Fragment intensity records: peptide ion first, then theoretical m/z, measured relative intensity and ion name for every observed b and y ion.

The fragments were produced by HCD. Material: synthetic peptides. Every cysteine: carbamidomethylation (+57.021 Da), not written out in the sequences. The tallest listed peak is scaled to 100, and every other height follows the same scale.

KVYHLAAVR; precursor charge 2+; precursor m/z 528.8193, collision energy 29
175.119 13 y1
228.171 2 b2
333.706 9 y6(2+)
345.224 1 y3
391.234 4 b3
415.238 24 y7(2+)
416.262 12 y4
464.772 11 y8(2+)
528.293 55 b4
529.346 100 y5
641.377 1 b5
666.405 20 y6
829.468 37 y7
882.520 4 b8
928.536 11 y8

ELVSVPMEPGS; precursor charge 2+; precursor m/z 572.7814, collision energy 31
106.050 3 y1
163.071 2 y2
243.134 100 b2
260.124 100 y3
342.202 16 b3
389.167 10 y4
429.234 11 b4
528.303 5 b5
617.260 31 y6
716.328 8 y7
803.360 6 y8

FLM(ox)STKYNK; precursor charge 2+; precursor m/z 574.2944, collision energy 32
147.113 21 y1
261.156 73 y2
261.160 73 b2
370.701 1 y6(2+)
408.195 22 b3
424.219 24 y3
444.218 66 y7(2+)
444.220 66 b7(2+)
495.227 2 b4
500.760 62 y8(2+)
552.314 13 y4
596.275 3 b5
653.362 18 y5
724.370 3 b6
740.394 78 y6
887.429 100 y7
887.433 100 b7
1000.513 7 y8
1001.476 8 b8

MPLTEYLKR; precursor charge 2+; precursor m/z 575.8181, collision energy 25
175.119 9 y1
229.101 8 b2
303.214 3 y2
342.185 17 b3
354.706 1 y5(2+)
405.229 2 y6(2+)
416.298 3 y3
443.232 4 b4
461.771 14 y7(2+)
510.298 100 y8(2+)
572.275 3 b5
579.361 9 y4
708.404 11 y5
735.338 1 b6
809.452 26 y6
848.422 2 b7
922.536 21 y7
976.517 2 b8
1019.588 19 y8

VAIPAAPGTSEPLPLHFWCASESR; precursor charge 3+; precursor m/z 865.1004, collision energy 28
171.113 24 b2
175.119 2 y1
262.151 7 y2
284.197 9 b3
452.287 3 b5
523.324 10 b6
590.254 5 y9(2+)
695.322 9 y11(2+)
709.293 5 y6
800.390 11 y13(2+)
895.373 6 y7
908.428 4 y15(2+)
958.952 4 y16(2+)
987.462 7 y17(2+)
1035.989 100 y18(2+)
1042.441 7 y8
1071.507 10 y19(2+)
1107.026 9 y20(2+)
1155.552 48 y21(2+)
1179.500 3 y9
1389.637 9 y11
1599.774 5 y13

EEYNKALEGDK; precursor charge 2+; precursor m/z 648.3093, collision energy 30
147.113 55 y1
259.092 64 b2
262.140 14 y2
319.161 65 y3
437.735 19 y8(2+)
448.204 46 y4
519.267 100 y9(2+)
561.288 44 y5
583.788 46 y10(2+)
632.325 98 y6
735.331 11 b6
760.420 56 y7
848.415 11 b7
874.463 59 y8
977.457 11 b8
1037.526 61 y9
1149.506 13 b10

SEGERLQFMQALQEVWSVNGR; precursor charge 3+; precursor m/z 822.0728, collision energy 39
175.119 36 y1
217.082 16 b2
232.140 22 y2
346.183 22 y3
400.698 5 b7(2+)
445.252 18 y4
474.233 9 b8(2+)
532.284 63 y5
539.753 3 b9(2+)
559.247 15 b5
603.782 5 b10(2+)
639.301 6 b11(2+)
672.331 6 b6
718.363 100 y6
800.390 38 b7
817.432 52 y7
946.474 50 y8
947.458 61 b8
1074.533 40 y9
1078.499 30 b9
1187.617 13 y10
1206.557 18 b10
1258.654 12 y11
1277.594 20 b11
1390.678 8 b12

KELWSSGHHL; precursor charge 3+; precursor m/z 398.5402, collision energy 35
132.102 7 y1
203.614 4 y3(2+)
232.124 7 y4(2+)
258.145 13 b2
269.161 100 y2
275.640 14 y5(2+)
279.158 2 b4(2+)
319.156 4 y6(2+)
371.229 24 b3
406.220 14 y3
412.196 1 y7(2+)
463.241 18 y4
550.273 26 y5
557.308 6 b4
637.305 20 y6
644.340 2 b5
788.394 1 b7
823.385 3 y7
925.453 1 b8

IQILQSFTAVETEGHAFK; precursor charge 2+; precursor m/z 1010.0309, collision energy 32
147.113 2 y1
242.150 100 b2
294.181 3 y2
355.234 53 b3
365.218 5 y3
468.318 8 b4
502.277 7 y4
559.299 15 y5
596.377 2 b5
683.409 2 b6
688.341 5 y6
712.346 1 y13(2+)
776.376 1 y14(2+)
789.389 10 y7
830.477 1 b7
832.918 2 y15(2+)
889.460 1 y16(2+)
918.432 14 y8
1017.500 12 y9
1088.537 13 y10
1189.585 19 y11
1336.653 13 y12
1423.685 26 y13
1551.744 11 y14
1664.828 11 y15
1777.912 4 y16

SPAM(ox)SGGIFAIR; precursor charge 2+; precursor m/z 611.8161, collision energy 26
175.119 15 y1
185.092 33 b2
256.129 39 b3
288.203 8 y2
359.240 12 y3
403.165 38 b4
484.255 12 y9(2+)
490.197 12 b5
506.309 26 y4
519.774 13 y10(2+)
547.218 1 b6
568.300 89 y11(2+)
619.393 4 y5
676.414 17 y6
717.324 6 b8
733.436 53 y7
820.468 100 y8
864.392 7 b9
935.429 4 b10
967.503 45 y9
1038.540 36 y10
1048.513 6 b11